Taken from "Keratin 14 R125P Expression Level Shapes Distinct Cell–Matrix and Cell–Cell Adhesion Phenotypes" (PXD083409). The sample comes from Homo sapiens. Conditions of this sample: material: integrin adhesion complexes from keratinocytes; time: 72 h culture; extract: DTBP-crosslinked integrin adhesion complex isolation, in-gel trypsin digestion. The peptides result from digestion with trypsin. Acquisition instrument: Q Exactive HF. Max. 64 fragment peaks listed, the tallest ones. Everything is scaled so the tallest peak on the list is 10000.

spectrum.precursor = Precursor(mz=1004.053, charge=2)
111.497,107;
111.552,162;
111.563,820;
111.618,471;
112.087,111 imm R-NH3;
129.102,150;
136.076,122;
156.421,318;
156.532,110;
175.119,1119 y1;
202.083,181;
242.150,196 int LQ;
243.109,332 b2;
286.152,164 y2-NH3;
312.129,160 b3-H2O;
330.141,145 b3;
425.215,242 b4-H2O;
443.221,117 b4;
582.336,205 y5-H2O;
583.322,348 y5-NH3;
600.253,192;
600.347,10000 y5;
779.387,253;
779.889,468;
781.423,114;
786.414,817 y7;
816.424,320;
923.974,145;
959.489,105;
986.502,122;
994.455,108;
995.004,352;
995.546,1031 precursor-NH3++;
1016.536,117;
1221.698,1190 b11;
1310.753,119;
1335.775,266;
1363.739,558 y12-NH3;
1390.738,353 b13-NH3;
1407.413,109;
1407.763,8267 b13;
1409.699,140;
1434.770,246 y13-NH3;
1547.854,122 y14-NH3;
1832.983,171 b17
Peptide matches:
  NQSLLAPLRLDADPSLQR: fairly confident, 90%
Mods: none
Formula: C86H147N27O28
Monoisotopic mass: 2006.0909 Da
Matched intensity: 83%
Backbone bonds with an ion: 6 of 17
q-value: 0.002
Taxon: Homo sapiens
Peptide ends: one end was not made by the enzyme